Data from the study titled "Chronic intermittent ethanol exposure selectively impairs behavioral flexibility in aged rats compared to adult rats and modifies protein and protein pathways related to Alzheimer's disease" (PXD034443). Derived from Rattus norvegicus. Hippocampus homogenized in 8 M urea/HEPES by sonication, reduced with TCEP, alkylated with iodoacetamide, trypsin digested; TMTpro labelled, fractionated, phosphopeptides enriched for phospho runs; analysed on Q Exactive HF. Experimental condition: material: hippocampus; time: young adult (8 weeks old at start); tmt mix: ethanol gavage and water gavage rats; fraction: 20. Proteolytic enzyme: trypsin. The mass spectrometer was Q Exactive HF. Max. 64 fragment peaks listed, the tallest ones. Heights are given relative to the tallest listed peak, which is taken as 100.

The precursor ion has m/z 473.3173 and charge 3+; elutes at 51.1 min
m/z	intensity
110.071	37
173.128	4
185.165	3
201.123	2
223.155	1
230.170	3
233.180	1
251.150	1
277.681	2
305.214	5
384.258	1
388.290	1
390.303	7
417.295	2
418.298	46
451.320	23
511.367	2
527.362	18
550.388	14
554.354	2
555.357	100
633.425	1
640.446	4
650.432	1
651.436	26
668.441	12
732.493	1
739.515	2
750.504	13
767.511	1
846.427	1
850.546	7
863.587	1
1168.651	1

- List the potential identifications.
    (+304.21)-IHIVTVK(+304.21) | almost certain, 99%

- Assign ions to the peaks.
  451.320: y(1)
550.388: y(2)
651.436: y(3)
750.504: y(4)
863.587: y(5)
418.298: b(1)
555.357: b(2)
668.441: b(3)
767.511: b(4)
384.258: b(4)^2
633.425: y(3)-H2O
732.493: y(4)-H2O
650.432: b(3)-H2O
850.546: b(5)-H2O
390.303: a(1)
527.362: a(2)
640.446: a(3)
739.515: a(4)
173.128: int VT-CO
201.123: int VT
223.155: int HI-CO
251.150: int HI
110.071: immonium H
305.214: cleaved tag

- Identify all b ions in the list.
  b1, b2, b3 and b4.